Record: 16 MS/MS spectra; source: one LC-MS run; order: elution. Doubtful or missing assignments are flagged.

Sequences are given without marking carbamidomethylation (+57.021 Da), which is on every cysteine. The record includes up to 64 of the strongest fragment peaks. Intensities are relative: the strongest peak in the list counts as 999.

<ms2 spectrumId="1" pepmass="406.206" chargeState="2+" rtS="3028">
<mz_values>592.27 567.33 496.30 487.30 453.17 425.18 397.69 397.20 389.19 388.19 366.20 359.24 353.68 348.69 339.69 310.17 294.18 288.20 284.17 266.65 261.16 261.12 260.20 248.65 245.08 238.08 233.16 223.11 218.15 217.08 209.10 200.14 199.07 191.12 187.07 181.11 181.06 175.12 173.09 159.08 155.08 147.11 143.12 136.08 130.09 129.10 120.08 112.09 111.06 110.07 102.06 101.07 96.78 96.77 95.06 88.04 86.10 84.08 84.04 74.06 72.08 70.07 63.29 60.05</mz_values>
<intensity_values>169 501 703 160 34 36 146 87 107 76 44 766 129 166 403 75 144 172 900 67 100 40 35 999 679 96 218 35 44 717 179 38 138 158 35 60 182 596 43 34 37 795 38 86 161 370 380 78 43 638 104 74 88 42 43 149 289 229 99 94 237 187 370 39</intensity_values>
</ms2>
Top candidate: DEAHALR - 99%
Monoisotopic mass: 810.3984 Da
Bonds covered: 6 of 6
Residues the ladder does not order: none
Identified fragments: 84.04 = imm(E-H2O), 86.10 = imm(L/I), 88.04 = a1, 102.06 = imm(E), 110.07 = imm(H), 112.09 = imm(R-NH3), 175.12 = y1, 181.11 = int AH-CO, 209.10 = int AH, 217.08 = a2, 245.08 = b2, 248.65 = y4²⁺, 284.17 = y5²⁺, 288.20 = y2, 339.69 = y6-H2O²⁺, 348.69 = y6²⁺, 359.24 = y3, 397.20 = precursor-H2O²⁺, 397.69 = precursor-NH3²⁺, 425.18 = a4, 453.17 = b4, 496.30 = y4, 567.33 = y5

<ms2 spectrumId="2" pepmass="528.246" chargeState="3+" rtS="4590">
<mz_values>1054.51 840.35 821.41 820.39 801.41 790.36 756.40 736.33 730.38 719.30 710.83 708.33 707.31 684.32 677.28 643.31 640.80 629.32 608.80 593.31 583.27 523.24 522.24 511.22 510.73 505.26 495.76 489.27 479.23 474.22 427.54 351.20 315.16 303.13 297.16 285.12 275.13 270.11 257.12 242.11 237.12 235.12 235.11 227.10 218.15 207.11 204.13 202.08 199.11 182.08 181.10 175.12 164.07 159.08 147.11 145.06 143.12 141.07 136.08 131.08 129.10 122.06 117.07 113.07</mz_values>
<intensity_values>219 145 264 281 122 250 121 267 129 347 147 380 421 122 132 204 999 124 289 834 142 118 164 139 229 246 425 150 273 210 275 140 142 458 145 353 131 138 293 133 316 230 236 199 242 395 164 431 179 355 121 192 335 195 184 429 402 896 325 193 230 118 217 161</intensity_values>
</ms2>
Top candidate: SGGTPEPHLGM[+15.9949]EQAR - 99%
Monoisotopic mass: 1581.7206 Da
Bonds covered: 8 of 14
Residues the ladder does not order: S1-G2, P5-E6, G10-A14
Identified fragments: 117.07 = a2, 145.06 = b2, 175.12 = y1, 202.08 = b3, 275.13 = a4, 285.12 = b4-H2O, 303.13 = b4, 479.23 = y8²⁺, 522.24 = precursor-H2O³⁺, 583.27 = y10-H2O²⁺, 608.80 = y11-CH4SO²⁺, 640.80 = y11²⁺, 643.31 = y6-CH4SO, 707.31 = y6, 710.83 = y13-H2O²⁺, 756.40 = y7-CH4SO, 820.39 = y7, 1054.51 = y9

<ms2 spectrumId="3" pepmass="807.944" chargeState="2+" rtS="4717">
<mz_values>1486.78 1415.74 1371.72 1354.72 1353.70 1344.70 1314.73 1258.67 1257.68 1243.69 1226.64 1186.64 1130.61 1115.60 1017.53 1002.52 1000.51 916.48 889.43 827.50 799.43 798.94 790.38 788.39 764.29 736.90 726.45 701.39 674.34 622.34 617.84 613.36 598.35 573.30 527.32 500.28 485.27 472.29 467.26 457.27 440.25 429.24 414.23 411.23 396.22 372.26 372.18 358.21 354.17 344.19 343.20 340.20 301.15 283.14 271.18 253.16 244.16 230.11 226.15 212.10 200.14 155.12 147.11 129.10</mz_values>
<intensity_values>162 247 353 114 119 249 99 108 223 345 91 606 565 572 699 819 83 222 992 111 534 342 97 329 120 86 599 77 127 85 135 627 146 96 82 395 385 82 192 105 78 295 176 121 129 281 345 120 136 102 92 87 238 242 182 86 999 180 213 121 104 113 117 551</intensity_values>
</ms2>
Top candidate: AASAALITNTNSQPKK - 70%; else AASAALITNTNSQKPK - 30%
The peaks leave doubt about the order of one residue pair.
Identified fragments, assuming the first: 129.10 = y1-H2O, 147.11 = y1, 212.10 = b3-H2O, 230.11 = b3, 283.14 = b4-H2O, 301.15 = b4, 343.20 = int SAAL, 344.19 = a5, 354.17 = b5-H2O, 372.18 = b5, 372.26 = y3, 457.27 = a6, 467.26 = b6-H2O, 485.27 = b6, 598.35 = b7, 701.39 = y6, 736.90 = y14²⁺, 798.94 = precursor-H2O²⁺, 799.43 = precursor-NH3²⁺, 916.48 = y8, 1000.51 = y9-NH3, 1017.53 = y9, 1130.61 = y10, 1243.69 = y11, 1314.73 = y12

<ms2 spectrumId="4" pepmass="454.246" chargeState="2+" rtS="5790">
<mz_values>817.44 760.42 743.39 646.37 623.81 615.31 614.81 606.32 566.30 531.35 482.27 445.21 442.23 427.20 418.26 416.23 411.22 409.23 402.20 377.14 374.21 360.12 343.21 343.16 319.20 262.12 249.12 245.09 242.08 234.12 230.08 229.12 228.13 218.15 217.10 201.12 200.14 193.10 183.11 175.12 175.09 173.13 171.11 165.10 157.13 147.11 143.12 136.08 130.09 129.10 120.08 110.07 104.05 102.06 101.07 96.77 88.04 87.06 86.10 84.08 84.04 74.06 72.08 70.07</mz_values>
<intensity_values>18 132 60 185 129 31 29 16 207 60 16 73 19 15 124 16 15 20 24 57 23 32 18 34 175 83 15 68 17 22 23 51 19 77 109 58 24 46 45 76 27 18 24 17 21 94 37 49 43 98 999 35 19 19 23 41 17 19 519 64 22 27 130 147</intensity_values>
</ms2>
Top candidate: FNDLVTAK - 99%
Monoisotopic mass: 906.4811 Da
Bonds covered: 7 of 7
Residues the ladder does not order: none
Identified fragments: 72.08 = imm(V), 74.06 = imm(T), 84.08 = imm(K-NH3), 86.10 = imm(L/I), 87.06 = imm(N), 88.04 = imm(D), 120.08 = imm(F), 129.10 = y1-H2O, 130.09 = y1-NH3, 147.11 = y1, 200.14 = y2-H2O, 201.12 = y2-NH3, 218.15 = y2, 229.12 = int DL, 230.08 = int ND, 234.12 = a2, 245.09 = b2-NH3, 262.12 = b2, 319.20 = y3, 343.16 = int NDL, 360.12 = b3-NH3, 377.14 = b3, 418.26 = y4, 442.23 = int NDLV, 531.35 = y5, 646.37 = y6, 743.39 = y7-NH3, 760.42 = y7

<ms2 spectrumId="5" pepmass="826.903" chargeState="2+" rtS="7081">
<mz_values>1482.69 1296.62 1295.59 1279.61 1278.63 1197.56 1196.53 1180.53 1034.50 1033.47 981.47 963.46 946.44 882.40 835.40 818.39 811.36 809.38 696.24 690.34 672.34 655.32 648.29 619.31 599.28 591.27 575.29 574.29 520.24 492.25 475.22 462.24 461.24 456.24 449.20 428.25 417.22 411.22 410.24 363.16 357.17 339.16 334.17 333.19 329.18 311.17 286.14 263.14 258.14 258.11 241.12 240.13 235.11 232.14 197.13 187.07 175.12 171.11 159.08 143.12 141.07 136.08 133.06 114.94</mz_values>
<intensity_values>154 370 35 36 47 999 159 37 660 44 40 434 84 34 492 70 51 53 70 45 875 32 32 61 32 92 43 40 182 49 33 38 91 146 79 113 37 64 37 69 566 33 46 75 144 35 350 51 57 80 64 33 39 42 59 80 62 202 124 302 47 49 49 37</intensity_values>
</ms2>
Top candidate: AVDAVYAQYPNGATGR - 99%
Monoisotopic mass: 1651.7954 Da
Bonds covered: 13 of 15
Residues the ladder does not order: A1-V2, G12-A13
Identified fragments: 136.08 = imm(Y), 141.07 = int TG-H2O, 143.12 = a2, 159.08 = int TG, 171.11 = b2, 175.12 = y1, 187.07 = int DA, 232.14 = y2, 235.11 = int YA, 258.14 = a3, 263.14 = int VY, 286.14 = b3, 329.18 = a4, 333.19 = y3, 334.17 = int AVY, 339.16 = b4-H2O, 357.17 = b4, 363.16 = int YAQ, 428.25 = a5, 449.20 = int DAVY, 456.24 = b5, 461.24 = y5, 575.29 = y6, 599.28 = y11²⁺, 619.31 = b6, 655.32 = y7-NH3, 672.34 = y7, 690.34 = b7, 818.39 = b8, 835.40 = y8, 946.44 = y9-NH3, 963.46 = y9, 981.47 = b9, 1034.50 = y10, 1180.53 = y11-NH3, 1197.56 = y11, 1279.61 = y12-NH3, 1296.62 = y12, 1482.69 = y14

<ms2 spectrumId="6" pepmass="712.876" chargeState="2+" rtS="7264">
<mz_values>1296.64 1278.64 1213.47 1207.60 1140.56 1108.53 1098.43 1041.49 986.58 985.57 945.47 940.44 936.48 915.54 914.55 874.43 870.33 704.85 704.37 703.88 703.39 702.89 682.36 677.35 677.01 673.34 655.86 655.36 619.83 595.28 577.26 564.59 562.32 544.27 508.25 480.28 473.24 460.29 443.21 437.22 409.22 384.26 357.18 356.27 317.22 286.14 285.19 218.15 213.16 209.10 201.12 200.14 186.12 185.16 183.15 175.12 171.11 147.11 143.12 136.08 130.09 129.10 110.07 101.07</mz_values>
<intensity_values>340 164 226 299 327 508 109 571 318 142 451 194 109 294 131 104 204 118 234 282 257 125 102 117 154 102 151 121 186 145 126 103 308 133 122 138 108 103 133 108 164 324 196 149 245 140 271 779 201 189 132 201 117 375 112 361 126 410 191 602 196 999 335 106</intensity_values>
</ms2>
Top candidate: KGVVTEEMAYVAK - 99%
Monoisotopic mass: 1423.7381 Da
Bonds covered: 11 of 12
Residues the ladder does not order: none
Identified fragments: 129.10 = y1-H2O, 130.09 = y1-NH3, 136.08 = imm(Y), 143.12 = int VA-CO, 147.11 = y1, 171.11 = int VA, 186.12 = b2, 200.14 = y2-H2O, 201.12 = y2-NH3, 218.15 = y2, 285.19 = b3, 317.22 = y3, 356.27 = a4, 384.26 = b4, 473.24 = b9²⁺, 480.28 = y4, 682.36 = y6, 874.43 = b8, 940.44 = y8, 945.47 = b9, 1041.49 = y9, 1108.53 = b10, 1140.56 = y10, 1207.60 = b11, 1278.64 = b12, 1296.64 = y12

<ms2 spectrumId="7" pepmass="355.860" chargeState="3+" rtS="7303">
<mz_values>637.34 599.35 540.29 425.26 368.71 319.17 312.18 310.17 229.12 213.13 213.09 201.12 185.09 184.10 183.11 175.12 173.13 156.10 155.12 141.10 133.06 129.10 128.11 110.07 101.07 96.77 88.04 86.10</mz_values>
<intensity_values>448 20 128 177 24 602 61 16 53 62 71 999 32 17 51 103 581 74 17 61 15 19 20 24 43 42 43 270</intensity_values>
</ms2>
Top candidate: DITVPDIHR - 99%
Monoisotopic mass: 1064.5615 Da
Bonds covered: 7 of 8
Residues the ladder does not order: D1-I2
Identified fragments: 86.10 = imm(L/I), 88.04 = a1, 110.07 = imm(H), 175.12 = y1, 185.09 = int PD-CO, 201.12 = a2, 213.09 = int PD, 213.13 = y3²⁺, 229.12 = b2, 310.17 = y5-H2O²⁺, 312.18 = y2, 319.17 = y5²⁺, 368.71 = y6²⁺, 425.26 = y3, 540.29 = y4, 637.34 = y5

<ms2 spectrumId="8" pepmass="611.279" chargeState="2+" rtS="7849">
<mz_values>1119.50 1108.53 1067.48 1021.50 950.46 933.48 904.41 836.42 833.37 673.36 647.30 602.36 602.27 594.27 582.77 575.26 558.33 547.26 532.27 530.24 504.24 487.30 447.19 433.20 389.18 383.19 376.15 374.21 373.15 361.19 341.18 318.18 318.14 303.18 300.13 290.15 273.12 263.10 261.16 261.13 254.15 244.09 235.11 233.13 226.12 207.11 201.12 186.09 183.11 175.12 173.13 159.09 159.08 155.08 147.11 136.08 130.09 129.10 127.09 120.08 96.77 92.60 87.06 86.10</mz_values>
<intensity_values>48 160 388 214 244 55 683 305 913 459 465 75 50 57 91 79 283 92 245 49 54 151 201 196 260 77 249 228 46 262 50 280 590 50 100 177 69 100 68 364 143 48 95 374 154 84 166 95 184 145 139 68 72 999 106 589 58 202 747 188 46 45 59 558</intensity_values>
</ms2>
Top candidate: GPYAWDVDGNK - 99%
Monoisotopic mass: 1220.5462 Da
Bonds covered: 10 of 10
Residues the ladder does not order: none
Identified fragments: 87.06 = imm(N), 127.09 = a2, 129.10 = y1-H2O, 130.09 = y1-NH3, 136.08 = imm(Y), 147.11 = y1, 155.08 = b2, 159.09 = imm(W), 207.11 = int YA-CO, 235.11 = int YA, 261.16 = y2, 290.15 = a3, 300.13 = b3-H2O, 318.14 = b3, 318.18 = y3, 361.19 = a4, 373.15 = int AWD, 389.18 = b4, 433.20 = y4, 532.27 = y5, 547.26 = a5, 575.26 = b5, 582.77 = y10²⁺, 602.27 = precursor-H2O²⁺, 647.30 = y6, 833.37 = y7, 904.41 = y8, 1067.48 = y9

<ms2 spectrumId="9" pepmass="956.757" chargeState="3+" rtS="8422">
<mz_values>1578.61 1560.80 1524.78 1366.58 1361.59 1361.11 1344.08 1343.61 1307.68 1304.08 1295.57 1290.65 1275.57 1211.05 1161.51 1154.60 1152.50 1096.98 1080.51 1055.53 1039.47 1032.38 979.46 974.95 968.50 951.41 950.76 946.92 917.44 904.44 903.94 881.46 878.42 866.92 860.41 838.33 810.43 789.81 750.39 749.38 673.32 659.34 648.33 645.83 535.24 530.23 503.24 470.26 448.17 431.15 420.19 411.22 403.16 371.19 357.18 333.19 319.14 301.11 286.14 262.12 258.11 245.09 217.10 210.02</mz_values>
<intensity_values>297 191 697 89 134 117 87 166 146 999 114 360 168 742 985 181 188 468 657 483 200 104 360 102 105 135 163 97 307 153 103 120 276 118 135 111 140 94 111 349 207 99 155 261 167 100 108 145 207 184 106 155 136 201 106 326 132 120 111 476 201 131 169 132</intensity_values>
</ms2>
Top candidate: FNGEVEDEDEREEPITTETLSDGTR - 99%
Monoisotopic mass: 2867.2581 Da
Bonds covered: 16 of 24
Residues the ladder does not order: F1-N2, E4-V5, E10-E13, S21-D22, G23-R25
Identified fragments: 245.09 = b2-NH3, 262.12 = b2, 286.14 = int GEV, 301.11 = int NGE, 319.14 = b3, 333.19 = y3, 431.15 = b4-NH3, 530.23 = b5-NH3, 535.24 = y5, 645.83 = y12²⁺, 648.33 = y6, 749.38 = y7, 789.81 = b13²⁺, 838.33 = b14²⁺, 860.41 = y8-H2O, 878.42 = y8, 917.44 = y16²⁺, 950.76 = precursor-H2O³⁺, 974.95 = y17²⁺, 979.46 = y9, 1039.47 = y18²⁺, 1080.51 = y10, 1096.98 = y19²⁺, 1152.50 = y20-H2O²⁺, 1161.51 = y20²⁺, 1275.57 = y22²⁺, 1290.65 = y12, 1295.57 = y23-NH3²⁺, 1304.08 = y23²⁺, 1578.61 = b13

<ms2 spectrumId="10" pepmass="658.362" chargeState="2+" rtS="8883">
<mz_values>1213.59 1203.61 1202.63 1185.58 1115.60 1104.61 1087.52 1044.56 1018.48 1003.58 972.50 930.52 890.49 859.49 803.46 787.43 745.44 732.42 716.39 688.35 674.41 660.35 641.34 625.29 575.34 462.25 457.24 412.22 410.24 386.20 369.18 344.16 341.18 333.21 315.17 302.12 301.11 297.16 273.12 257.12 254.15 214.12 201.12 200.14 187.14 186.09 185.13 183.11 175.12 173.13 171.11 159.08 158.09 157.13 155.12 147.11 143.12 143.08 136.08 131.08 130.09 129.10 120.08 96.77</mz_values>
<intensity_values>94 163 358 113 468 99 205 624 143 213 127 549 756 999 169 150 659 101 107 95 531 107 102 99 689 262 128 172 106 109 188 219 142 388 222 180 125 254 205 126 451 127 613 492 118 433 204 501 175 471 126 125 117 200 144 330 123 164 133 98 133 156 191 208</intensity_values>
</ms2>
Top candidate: LSANANSVLEAVK - 99%
Monoisotopic mass: 1314.7143 Da
Bonds covered: 7 of 12
Residues the ladder does not order: S7-V12
Identified fragments: 129.10 = y1-H2O, 130.09 = y1-NH3, 131.08 = int SA-CO, 143.12 = int AV-CO, 147.11 = y1, 158.09 = int AN-CO, 159.08 = int SA, 171.11 = int AV, 173.13 = a2, 183.11 = b2-H2O, 186.09 = int AN, 201.12 = b2, 254.15 = b3-H2O, 257.12 = int ANA, 273.12 = int SAN, 344.16 = int SANA, 369.18 = b4-NH3, 386.20 = b4, 457.24 = b5, 745.44 = y7, 859.49 = y8, 930.52 = y9, 1044.56 = y10, 1115.60 = y11, 1202.63 = y12

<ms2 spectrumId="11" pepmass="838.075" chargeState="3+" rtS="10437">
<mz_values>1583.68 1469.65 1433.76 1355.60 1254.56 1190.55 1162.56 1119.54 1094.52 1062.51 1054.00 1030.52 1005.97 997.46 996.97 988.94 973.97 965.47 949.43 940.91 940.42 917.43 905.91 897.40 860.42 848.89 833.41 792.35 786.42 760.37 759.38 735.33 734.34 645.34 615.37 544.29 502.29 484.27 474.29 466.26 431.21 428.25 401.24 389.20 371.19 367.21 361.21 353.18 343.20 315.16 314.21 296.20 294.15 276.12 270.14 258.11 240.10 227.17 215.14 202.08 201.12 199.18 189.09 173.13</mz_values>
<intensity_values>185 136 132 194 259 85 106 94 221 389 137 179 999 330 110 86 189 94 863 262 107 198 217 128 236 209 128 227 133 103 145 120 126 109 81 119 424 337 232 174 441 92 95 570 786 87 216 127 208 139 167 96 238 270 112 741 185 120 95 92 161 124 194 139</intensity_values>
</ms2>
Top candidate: TSSLIISNLNNTCSFTNTIHM[+15.9949]K - 99%
Monoisotopic mass: 2511.2098 Da
Bonds covered: 18 of 21
Residues the ladder does not order: T1-S2, S14-F15, M21-K22
Identified fragments: 173.13 = int SL-CO, 189.09 = b2, 199.18 = int LI-CO, 201.12 = int SL, 202.08 = int SN, 215.14 = int TI, 227.17 = int LI, 258.11 = b3-H2O, 276.12 = b3, 294.15 = y2, 296.20 = int SLI-H2O, 314.21 = int SLI, 315.16 = int ISN, 361.21 = a4, 367.21 = y3-CH4SO, 371.19 = b4-H2O, 389.20 = b4, 401.24 = int SSLI, 428.25 = int IISN, 431.21 = y3, 474.29 = a5, 484.27 = b5-H2O, 502.29 = b5, 544.29 = y4, 615.37 = b6, 645.34 = y5, 735.33 = y12²⁺, 759.38 = y6, 792.35 = y13²⁺, 848.89 = y14²⁺, 860.42 = y7, 897.40 = y15-NH3²⁺, 905.91 = y15²⁺, 917.43 = y16-CH4SO²⁺, 940.42 = y16-H2O²⁺, 940.91 = y16-NH3²⁺, 949.43 = y16²⁺, 973.97 = y17-CH4SO²⁺, 996.97 = y17-H2O²⁺, 997.46 = y17-NH3²⁺, 1005.97 = y17²⁺, 1054.00 = y18-NH3²⁺, 1062.51 = y18²⁺, 1094.52 = y9, 1162.56 = y20²⁺, 1254.56 = y10, 1355.60 = y11, 1469.65 = y12, 1583.68 = y13

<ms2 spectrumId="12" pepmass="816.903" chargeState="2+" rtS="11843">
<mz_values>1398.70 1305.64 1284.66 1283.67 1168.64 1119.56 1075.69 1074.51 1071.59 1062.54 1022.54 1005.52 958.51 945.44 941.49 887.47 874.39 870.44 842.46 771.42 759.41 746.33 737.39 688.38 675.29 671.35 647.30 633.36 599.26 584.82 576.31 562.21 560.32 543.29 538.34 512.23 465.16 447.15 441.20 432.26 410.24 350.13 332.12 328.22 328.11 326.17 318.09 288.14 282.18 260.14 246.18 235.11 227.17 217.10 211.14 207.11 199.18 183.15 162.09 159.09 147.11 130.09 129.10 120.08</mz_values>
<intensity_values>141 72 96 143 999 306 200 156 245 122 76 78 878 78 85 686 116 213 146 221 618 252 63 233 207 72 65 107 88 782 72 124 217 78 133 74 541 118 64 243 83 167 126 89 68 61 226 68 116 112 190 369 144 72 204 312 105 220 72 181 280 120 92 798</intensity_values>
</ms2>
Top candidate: FSDDPLAQAQQWVK - 99%
Monoisotopic mass: 1631.7944 Da
Bonds covered: 12 of 13
Residues the ladder does not order: F1-S2
Identified fragments: 120.08 = imm(F), 129.10 = y1-H2O, 130.09 = y1-NH3, 147.11 = y1, 159.09 = imm(W), 183.15 = int PL-CO, 207.11 = a2, 211.14 = int PL, 217.10 = b2-H2O, 235.11 = b2, 246.18 = y2, 282.18 = int PLA, 318.09 = int SDD, 326.17 = int DPL, 328.11 = int DDP, 332.12 = b3-H2O, 350.13 = b3, 432.26 = y3, 441.20 = int DDPL, 447.15 = b4-H2O, 465.16 = b4, 543.29 = y4-NH3, 560.32 = y4, 562.21 = b5, 576.31 = y10-NH3²⁺, 584.82 = y10²⁺, 647.30 = a6, 671.35 = y5-NH3, 675.29 = b6, 688.38 = y5, 746.33 = b7, 759.41 = y6, 870.44 = y7-NH3, 874.39 = b8, 887.47 = y7, 941.49 = y8-NH3, 958.51 = y8, 1071.59 = y9, 1168.64 = y10, 1283.67 = y11, 1398.70 = y12

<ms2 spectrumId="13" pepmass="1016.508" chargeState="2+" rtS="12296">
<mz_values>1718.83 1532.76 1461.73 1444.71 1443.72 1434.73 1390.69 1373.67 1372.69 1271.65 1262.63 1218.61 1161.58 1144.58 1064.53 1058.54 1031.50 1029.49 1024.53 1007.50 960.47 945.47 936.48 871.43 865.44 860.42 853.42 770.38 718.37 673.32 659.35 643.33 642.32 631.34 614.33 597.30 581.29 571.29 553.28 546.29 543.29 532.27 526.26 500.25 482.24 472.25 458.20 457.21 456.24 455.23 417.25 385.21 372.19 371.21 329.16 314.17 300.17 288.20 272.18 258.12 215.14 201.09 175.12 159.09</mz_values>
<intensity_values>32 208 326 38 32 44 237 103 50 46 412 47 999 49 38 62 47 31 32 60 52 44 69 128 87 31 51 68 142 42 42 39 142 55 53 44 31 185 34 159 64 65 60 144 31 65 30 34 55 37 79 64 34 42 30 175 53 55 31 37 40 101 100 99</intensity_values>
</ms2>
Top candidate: AELWAAQTPQAFSVDELR - 99%
Monoisotopic mass: 2031.0062 Da
Bonds covered: 16 of 17
Residues the ladder does not order: A1-E2
Identified fragments: 159.09 = imm(W), 175.12 = y1, 201.09 = b2, 258.12 = int WA, 272.18 = int LW-CO, 288.20 = y2, 300.17 = int LW, 314.17 = b3, 371.21 = int LWA, 372.19 = int AAQT, 417.25 = y3, 455.23 = int QTPQ, 472.25 = a4, 482.24 = b4-H2O, 500.25 = b4, 532.27 = y4, 543.29 = a5, 553.28 = b5-H2O, 571.29 = b5, 581.29 = y10²⁺, 614.33 = a6, 631.34 = y5, 642.32 = b6, 718.37 = y6, 770.38 = b7, 853.42 = b8-H2O, 865.44 = y7, 871.43 = b8, 936.48 = y8, 1007.50 = precursor-H2O²⁺, 1064.53 = y9, 1161.58 = y10, 1262.63 = y11, 1372.69 = y12-H2O, 1373.67 = y12-NH3, 1390.69 = y12, 1443.72 = y13-H2O, 1444.71 = y13-NH3, 1461.73 = y13, 1532.76 = y14, 1718.83 = y15

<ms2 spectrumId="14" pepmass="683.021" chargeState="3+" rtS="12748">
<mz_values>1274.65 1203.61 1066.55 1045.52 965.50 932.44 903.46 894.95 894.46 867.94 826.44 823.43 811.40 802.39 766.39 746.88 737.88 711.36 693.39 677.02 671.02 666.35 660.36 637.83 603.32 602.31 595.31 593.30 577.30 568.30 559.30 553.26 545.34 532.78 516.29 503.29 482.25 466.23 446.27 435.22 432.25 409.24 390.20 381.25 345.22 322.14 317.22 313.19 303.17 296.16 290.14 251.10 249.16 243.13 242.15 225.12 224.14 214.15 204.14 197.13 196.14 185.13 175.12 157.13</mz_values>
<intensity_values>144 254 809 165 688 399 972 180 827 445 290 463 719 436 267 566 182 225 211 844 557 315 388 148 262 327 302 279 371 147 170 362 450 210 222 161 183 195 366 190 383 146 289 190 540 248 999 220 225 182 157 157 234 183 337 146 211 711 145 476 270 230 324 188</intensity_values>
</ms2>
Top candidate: QLALEAFAHTAAYDVAISR - 99%
Monoisotopic mass: 2046.0534 Da
Bonds covered: 15 of 18
Residues the ladder does not order: Q1-L2, A16-S18
Identified fragments: 157.13 = int LA-CO, 175.12 = y1, 185.13 = int LA, 214.15 = a2, 224.14 = b2-H2O, 225.12 = b2-NH3, 242.15 = b2, 243.13 = int LE, 296.16 = b3-NH3, 313.19 = b3, 409.24 = b4-NH3, 446.27 = y4, 482.25 = b9-H2O²⁺, 532.78 = b10-H2O²⁺, 545.34 = y5, 568.30 = b11-H2O²⁺, 577.30 = b11²⁺, 593.30 = y11-H2O²⁺, 602.31 = y11²⁺, 637.83 = y12²⁺, 660.36 = y6, 677.02 = precursor-H2O³⁺, 711.36 = y13²⁺, 737.88 = y14-H2O²⁺, 746.88 = y14²⁺, 802.39 = y15-H2O²⁺, 811.40 = y15²⁺, 823.43 = y7, 826.44 = b8-H2O, 867.94 = y16²⁺, 894.46 = y8, 894.95 = y17-NH3²⁺, 903.46 = y17²⁺, 965.50 = y9, 1066.55 = y10, 1203.61 = y11, 1274.65 = y12

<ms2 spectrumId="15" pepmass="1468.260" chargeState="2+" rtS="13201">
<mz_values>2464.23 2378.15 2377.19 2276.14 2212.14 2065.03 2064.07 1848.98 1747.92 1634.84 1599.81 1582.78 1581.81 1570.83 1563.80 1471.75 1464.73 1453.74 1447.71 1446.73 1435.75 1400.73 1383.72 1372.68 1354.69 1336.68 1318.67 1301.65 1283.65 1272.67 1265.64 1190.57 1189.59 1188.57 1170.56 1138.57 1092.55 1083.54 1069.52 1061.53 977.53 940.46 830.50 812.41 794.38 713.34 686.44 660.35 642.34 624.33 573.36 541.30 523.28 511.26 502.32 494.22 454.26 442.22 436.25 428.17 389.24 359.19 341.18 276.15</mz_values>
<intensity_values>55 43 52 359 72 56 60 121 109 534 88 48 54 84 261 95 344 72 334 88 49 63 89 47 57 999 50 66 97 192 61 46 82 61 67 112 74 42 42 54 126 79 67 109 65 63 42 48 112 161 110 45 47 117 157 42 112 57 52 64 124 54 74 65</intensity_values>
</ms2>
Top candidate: SLASLSTPDSQTIAVQPFDM[+15.9949]GSLALIEK - 90%
Monoisotopic mass: 2934.4896 Da
Bonds covered: 18 of 27
Residues the ladder does not order: S1-S4, P8-D9, S10-Q11, P17-F18, M20-S22, E27-K28
Identified fragments: 276.15 = y2, 341.18 = b4-H2O, 359.19 = b4, 389.24 = y3, 428.17 = int PDSQ, 454.26 = b5-H2O, 502.32 = y4, 541.30 = b6-H2O, 573.36 = y5, 660.35 = b7, 686.44 = y6, 977.53 = y9, 1069.52 = b11-H2O, 1092.55 = y10, 1138.57 = y21²⁺, 1170.56 = b12-H2O, 1188.57 = b12, 1272.67 = y12-CH4SO, 1283.65 = b13-H2O, 1301.65 = b13, 1318.67 = y12-H2O, 1336.68 = y12, 1372.68 = b14, 1400.73 = y13-CH4SO, 1446.73 = y13-H2O, 1447.71 = y13-NH3, 1453.74 = b15-H2O, 1464.73 = y13, 1471.75 = b15, 1563.80 = y14, 1570.83 = y15-CH4SO, 1581.81 = b16-H2O, 1582.78 = b16-NH3, 1599.81 = b16, 1634.84 = y15, 1747.92 = y16, 1848.98 = y17, 2064.07 = y19, 2212.14 = y21-CH4SO, 2276.14 = y21, 2377.19 = y22, 2464.23 = y23

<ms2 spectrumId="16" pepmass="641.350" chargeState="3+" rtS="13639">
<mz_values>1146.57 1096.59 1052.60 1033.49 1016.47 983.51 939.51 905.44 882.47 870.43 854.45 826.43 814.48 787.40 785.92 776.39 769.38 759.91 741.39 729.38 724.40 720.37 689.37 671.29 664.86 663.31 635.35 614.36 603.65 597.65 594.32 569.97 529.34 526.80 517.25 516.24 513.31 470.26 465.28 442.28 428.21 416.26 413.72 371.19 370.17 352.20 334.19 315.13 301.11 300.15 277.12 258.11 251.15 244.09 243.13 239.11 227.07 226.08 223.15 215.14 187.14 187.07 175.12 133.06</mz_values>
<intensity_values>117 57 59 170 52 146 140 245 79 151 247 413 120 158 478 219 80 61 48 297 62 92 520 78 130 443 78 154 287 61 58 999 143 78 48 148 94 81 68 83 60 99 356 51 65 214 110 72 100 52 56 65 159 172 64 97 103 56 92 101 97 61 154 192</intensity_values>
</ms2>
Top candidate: LTHLEFELLHCLLQR - 99%
Monoisotopic mass: 1921.0244 Da
Bonds covered: 13 of 14
Residues the ladder does not order: L13-Q14
Identified fragments: 175.12 = y1, 187.14 = a2, 215.14 = b2, 223.15 = int HL-CO, 239.11 = int TH, 243.13 = int LE, 251.15 = int HL, 277.12 = int EF, 334.19 = b3-H2O, 352.20 = b3, 413.72 = y6²⁺, 416.26 = y3, 465.28 = b4, 470.26 = y7²⁺, 526.80 = y8²⁺, 529.34 = y4, 569.97 = y13³⁺, 594.32 = b5, 603.65 = y14³⁺, 635.35 = precursor-H2O³⁺, 664.86 = y10²⁺, 689.37 = y5, 720.37 = y11-H2O²⁺, 729.38 = y11²⁺, 741.39 = b6, 785.92 = y12²⁺, 826.43 = y6, 854.45 = y13²⁺, 870.43 = b7, 939.51 = y7, 983.51 = b8, 1052.60 = y8, 1096.59 = b9

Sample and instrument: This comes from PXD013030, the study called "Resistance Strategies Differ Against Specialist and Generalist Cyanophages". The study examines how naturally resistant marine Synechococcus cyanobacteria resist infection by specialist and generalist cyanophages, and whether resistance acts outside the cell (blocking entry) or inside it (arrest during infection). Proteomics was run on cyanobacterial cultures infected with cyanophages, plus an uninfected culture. Sample conditions: organism: Synechococcus; treatment: cyanophage infection. The proteins were cleaved with trypsin. Note that the data were acquired on Q Exactive with HCD fragmentation.